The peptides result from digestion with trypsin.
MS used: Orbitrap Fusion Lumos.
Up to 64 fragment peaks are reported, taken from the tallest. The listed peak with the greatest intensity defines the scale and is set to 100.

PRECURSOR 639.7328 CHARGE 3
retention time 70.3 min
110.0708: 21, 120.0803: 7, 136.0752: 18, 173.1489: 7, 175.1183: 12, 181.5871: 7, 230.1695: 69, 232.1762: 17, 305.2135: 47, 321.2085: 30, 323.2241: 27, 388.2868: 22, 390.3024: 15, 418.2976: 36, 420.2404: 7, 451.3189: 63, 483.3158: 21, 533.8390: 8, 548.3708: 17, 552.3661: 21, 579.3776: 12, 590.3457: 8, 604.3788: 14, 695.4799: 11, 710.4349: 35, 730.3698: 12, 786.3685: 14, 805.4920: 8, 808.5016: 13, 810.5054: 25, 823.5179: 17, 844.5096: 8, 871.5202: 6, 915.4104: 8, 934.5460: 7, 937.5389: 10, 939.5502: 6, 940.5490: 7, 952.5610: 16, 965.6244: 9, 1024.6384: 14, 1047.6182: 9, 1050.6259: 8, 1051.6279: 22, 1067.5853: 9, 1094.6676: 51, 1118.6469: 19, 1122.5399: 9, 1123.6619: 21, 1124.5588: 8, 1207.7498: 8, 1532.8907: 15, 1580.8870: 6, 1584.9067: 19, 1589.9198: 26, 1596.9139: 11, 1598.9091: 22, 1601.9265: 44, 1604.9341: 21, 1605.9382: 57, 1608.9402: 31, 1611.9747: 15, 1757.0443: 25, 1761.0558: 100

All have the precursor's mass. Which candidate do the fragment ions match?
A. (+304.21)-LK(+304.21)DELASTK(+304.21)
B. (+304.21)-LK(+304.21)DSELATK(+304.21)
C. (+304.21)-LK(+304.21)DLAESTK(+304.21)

A. The number of matched b and y ions is 12 for A, 7 for B and 8 for C.

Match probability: 99%
Assigned peaks: y1 (451.3189); y2 (552.3661); y4 (710.4349); y5 (823.5179); y6 (952.5610); y7 (1067.5853); b1 (418.2976); b3 (965.6244); b3(2+) (483.3158); b4 (1094.6676); b5 (1207.7498); b5(2+) (604.3788); y6-18 (934.5460); a1 (390.3024); whole tag (305.2135)